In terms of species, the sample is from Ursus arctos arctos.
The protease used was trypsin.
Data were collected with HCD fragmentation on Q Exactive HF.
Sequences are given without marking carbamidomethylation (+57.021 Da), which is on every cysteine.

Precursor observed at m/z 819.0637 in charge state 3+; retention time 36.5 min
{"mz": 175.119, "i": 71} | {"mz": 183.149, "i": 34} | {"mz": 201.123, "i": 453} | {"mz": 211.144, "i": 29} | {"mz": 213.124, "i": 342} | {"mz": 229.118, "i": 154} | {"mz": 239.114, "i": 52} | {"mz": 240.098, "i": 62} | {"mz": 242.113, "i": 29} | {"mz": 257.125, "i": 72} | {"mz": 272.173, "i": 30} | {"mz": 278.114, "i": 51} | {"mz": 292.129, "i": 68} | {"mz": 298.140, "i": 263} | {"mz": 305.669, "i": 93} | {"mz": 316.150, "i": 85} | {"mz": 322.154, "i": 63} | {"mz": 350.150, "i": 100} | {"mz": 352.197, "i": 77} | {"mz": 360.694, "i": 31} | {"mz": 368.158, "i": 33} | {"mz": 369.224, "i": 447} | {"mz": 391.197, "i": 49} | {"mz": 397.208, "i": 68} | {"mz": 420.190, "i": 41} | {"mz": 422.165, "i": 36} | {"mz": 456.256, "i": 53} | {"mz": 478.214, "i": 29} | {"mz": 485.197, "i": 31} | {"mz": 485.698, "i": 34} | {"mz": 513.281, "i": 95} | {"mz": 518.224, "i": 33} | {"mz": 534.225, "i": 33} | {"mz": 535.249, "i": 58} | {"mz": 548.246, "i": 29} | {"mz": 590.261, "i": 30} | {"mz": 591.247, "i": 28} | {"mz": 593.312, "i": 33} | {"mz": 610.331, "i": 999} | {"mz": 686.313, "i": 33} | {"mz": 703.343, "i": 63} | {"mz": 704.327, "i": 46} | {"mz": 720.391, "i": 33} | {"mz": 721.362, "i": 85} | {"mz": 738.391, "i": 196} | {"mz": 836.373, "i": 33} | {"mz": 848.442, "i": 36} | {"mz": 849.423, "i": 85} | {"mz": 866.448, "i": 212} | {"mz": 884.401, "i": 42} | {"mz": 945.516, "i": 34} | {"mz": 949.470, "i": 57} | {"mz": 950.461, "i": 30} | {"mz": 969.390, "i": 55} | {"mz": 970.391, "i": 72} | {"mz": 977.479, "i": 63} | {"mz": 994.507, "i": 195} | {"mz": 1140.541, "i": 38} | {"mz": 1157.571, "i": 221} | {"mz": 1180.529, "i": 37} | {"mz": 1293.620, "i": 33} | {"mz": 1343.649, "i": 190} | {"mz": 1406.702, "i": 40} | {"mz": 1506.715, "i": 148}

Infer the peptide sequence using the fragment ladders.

Precursor (3+) at m/z 819.0637: neutral mass 2454.169 Da.

Here is the y series, read from the C-terminus and starting from water plus a proton (19.018):
y1 175.119: +156.101 = R
y2 272.173: +97.054 = P
y3 369.224: +97.051 = P
y4 456.256: +87.032 = S
y5 513.281: +57.025 = G
y6 610.331: +97.050 = P
y7 738.391: +128.060 = Q
y8 866.448: +128.057 = Q
y9 994.507: +128.059 = Q
y10 1157.571: +163.064 = Y
y11 1343.649: +186.078 = W
y12 1506.715: +163.066 = Y
What remains between the final y ion and the whole peptide (MH+)? 948.46 = an unresolved gap

b series, reading in from the N-terminus, initial value a proton (1.007):
b2 229.118: +228.111 = a gap (could be D + L/I, or E + V, or M + P, in either order)
b3 316.150: +87.032 = S
b ion 836.373: +520.223 = an unresolved gap
b ion 949.470: +113.097 = L/I

That gives <gap 228.111>S<gap 520.223>LYWYQQQPGSPPR; these steps do not settle the rest. Mass does not tell L from I, so L stands for either.

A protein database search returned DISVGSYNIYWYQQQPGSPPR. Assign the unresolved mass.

- DI: calculated 228.111, observed 228.111
- VGSYN: calculated 520.228, observed 520.223
Whole peptide: calculated 2454.160 Da, measured 2454.169.

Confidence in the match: firm
Peak identities: {"175.119": "y1", "272.173": "y2", "369.224": "y3", "456.256": "y4", "513.281": "y5", "610.331": "y6", "305.669": "y6^2", "738.391": "y7", "866.448": "y8", "994.507": "y9", "1157.571": "y10", "1343.649": "y11", "1506.715": "y12", "229.118": "b2", "316.150": "b3", "836.373": "b8", "949.470": "b9", "352.197": "y3-NH3", "721.362": "y7-NH3", "360.694": "y7-H2O^2", "848.442": "y8-H2O", "849.423": "y8-NH3", "977.479": "y9-NH3", "1140.541": "y10-NH3", "298.140": "b3-H2O", "397.208": "b4-H2O", "704.327": "b7-H2O", "201.123": "a2", "242.113": "int(PGS)", "257.125": "int(QQ)", "278.114": "int(YN)", "292.129": "int(YQ)", "322.154": "int(YW-CO)", "350.150": "int(YW)", "391.197": "int(YNI)", "420.190": "int(YQQ)", "422.165": "int(GSYN)", "548.246": "int(YQQQ)"}